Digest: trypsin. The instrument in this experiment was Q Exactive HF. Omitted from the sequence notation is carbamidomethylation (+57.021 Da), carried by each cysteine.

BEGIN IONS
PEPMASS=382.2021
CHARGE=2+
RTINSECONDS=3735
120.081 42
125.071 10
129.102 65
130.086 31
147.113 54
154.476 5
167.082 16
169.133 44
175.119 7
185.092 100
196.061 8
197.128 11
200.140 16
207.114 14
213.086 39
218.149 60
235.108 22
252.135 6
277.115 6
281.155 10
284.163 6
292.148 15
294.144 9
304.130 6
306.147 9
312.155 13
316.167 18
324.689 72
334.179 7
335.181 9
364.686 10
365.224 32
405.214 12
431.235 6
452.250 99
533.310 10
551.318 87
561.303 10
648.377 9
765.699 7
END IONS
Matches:
1. DPVSFAK (99%)
Mods: none | Calculated monoisotopic mass: 762.3912 Da | Mass error: -2.0 ppm | Matched intensity: 81% | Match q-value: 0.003 | Precursor neutral mass: 762.390 Da | Termini: one end was not made by the enzyme | Order not fixed by the main ion series: S4-F5
Identified fragments:
147.113  y(1)
218.149  y(2)
452.250  y(4)
551.318  y(5)
648.377  y(6)
324.689  y(6)++
213.086  b(2)
312.155  b(3)
129.102  y(1)-H2O
130.086  y(1)-NH3
200.140  y(2)-H2O
533.310  y(5)-H2O
294.144  b(3)-H2O
185.092  a(2)
284.163  a(3)
169.133  int PV-CO
197.128  int PV
207.114  int SF-CO
235.108  int SF
306.147  int SFA
405.214  int VSFA
120.081  immonium F